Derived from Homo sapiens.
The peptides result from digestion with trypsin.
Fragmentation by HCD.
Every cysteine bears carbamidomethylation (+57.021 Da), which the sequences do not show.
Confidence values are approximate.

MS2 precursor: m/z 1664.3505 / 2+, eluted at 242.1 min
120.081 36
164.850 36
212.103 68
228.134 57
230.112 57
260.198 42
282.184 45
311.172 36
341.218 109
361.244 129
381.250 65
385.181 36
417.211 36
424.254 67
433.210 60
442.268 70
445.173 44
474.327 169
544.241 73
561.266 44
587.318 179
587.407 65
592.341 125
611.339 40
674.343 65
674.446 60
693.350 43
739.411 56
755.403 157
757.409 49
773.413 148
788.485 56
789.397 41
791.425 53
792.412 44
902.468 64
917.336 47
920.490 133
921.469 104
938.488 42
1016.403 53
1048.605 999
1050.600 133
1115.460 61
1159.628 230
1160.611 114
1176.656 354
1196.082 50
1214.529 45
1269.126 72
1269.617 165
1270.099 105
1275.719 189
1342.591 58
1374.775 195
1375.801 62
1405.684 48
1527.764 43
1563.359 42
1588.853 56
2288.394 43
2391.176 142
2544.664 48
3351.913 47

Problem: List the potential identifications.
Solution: LVQTYSVFPNQDEMSDVVVQPYNSLLTLK 0.99

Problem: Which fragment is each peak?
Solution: immonium F 120.081, int. PN 212.103, int. VQ 228.134, int. QT 230.112, y2 260.198, b3 341.218, y3 361.244, b4-H2O 424.254, b4 442.268, y4 474.327, b5-H2O 587.318, y5 587.407, b6-H2O 674.343, y6 674.446, b7-H2O 773.413, y7 788.485, b7 791.425, b8-H2O 920.490, b8-NH3 921.469, b8 938.488, y9 1048.605, y10-NH3 1159.628, y10 1176.656, y22^2 1269.126, y22^2+i 1269.617, y11 1275.719, y12 1374.775

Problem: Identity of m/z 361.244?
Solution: The ion y3 accounts for m/z 361.244: the last 3 residues (TLK), charge 1+.

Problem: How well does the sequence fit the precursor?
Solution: The calculated value is m/z 1664.3445, and the resulting error is +3.6 ppm.

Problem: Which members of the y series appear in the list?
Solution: y2, y3, y4, y5, y6, y7, y9, y10, y11, y12 and y22.